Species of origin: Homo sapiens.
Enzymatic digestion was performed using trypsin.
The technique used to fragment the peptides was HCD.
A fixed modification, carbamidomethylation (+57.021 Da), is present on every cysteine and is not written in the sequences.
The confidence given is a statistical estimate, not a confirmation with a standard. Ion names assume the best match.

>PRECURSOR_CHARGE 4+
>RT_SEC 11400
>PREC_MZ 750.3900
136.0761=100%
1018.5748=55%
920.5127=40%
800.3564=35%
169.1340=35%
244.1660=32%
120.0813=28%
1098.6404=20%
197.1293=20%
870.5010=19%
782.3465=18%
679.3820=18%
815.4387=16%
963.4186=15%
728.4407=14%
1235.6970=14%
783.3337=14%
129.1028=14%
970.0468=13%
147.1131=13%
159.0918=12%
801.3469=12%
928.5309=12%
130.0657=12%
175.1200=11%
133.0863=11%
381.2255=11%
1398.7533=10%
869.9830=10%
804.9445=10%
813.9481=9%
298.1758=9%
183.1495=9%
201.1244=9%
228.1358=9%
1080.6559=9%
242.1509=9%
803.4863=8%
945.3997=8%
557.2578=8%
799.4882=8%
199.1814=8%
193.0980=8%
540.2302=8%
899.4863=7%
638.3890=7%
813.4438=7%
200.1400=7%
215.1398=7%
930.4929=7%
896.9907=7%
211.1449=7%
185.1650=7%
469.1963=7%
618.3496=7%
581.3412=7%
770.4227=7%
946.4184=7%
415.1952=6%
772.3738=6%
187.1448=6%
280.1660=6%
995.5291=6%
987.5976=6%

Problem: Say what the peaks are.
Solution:
147.1131	y1
244.1660	y2
381.2255	y3
581.3412	y5
815.4387	y7
928.5309	y8
1098.6404	y10
1235.6970	y11
618.3496	y11²⁺
1398.7533	y12
813.4438	y14²⁺
869.9830	y15²⁺
920.5127	y16²⁺
970.0468	y17²⁺
1018.5748	y18²⁺
679.3820	y18³⁺
557.2578	b5
800.3564	b7
963.4186	b8
129.1028	y1-H2O
469.1963	b4-NH3
540.2302	b5-NH3
782.3465	b7-H2O
783.3337	b7-NH3
169.1340	internal-PV-CO
187.1448	internal-TL-CO
197.1293	internal-PV
200.1400	internal-QV-CO
201.1244	internal-VT
215.1398	internal-TL
228.1358	internal-QV
242.1509	internal-LQ
280.1660	internal-PVT-H2O
298.1758	internal-PVT
638.3890	internal-PVTLQV
120.0813	imm F
136.0761	imm Y
159.0918	imm W
813.9481	y14²⁺+i

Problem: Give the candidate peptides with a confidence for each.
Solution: QDLEAWGYPVTLQVYHGLLSFTVHPK (near certain)

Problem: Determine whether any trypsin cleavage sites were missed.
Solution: Missed cleavages: none.